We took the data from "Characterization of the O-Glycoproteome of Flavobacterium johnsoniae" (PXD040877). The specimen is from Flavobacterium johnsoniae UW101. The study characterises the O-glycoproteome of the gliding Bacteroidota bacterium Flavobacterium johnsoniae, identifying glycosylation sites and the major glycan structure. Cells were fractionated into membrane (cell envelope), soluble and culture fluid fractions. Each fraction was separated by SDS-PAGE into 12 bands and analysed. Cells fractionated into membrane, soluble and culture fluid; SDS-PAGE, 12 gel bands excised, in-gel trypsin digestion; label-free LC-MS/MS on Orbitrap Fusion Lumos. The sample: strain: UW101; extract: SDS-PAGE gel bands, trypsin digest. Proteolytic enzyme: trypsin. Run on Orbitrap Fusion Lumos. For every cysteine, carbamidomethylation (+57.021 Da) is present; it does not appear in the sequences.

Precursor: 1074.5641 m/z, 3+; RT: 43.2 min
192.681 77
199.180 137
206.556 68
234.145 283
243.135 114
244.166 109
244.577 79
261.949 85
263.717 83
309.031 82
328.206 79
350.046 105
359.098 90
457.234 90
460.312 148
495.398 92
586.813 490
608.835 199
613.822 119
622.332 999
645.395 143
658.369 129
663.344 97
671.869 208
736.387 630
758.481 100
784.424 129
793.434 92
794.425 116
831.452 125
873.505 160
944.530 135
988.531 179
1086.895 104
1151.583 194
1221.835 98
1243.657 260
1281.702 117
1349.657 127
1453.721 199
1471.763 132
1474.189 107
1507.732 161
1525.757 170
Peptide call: LLTHTHQINGGAVELLASNTYDDLGQLISK
Conf.: 90%
Could also be: none
Mods: none
Calculated mass: 3220.6728 Da
Error: -0.7 ppm
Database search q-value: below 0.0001
Neutral mass: 3220.670 Da
Residues whose order the peaks leave open: L1-Q7, N9-G11, L15-A17, S18-T20, G25-Q26, S29-K30
Fragment matches: y2 at 234.145, y4 at 460.312, y6 at 645.395, y7 at 758.481, y8 at 873.505, y9 at 988.531, y10 at 1151.583, y13 at 1453.721, b7 at 831.452, b8 at 944.530, b11++ at 586.813, b12 at 1243.657, b12++ at 622.332, b13++ at 671.869, b14 at 1471.763, b14++ at 736.387, y12-NH3 at 1349.657, y14-NH3 at 1507.732, b12-NH3++ at 613.822, b13-NH3++ at 663.344, b15-NH3++ at 784.424, a2 at 199.180, EL internal at 243.135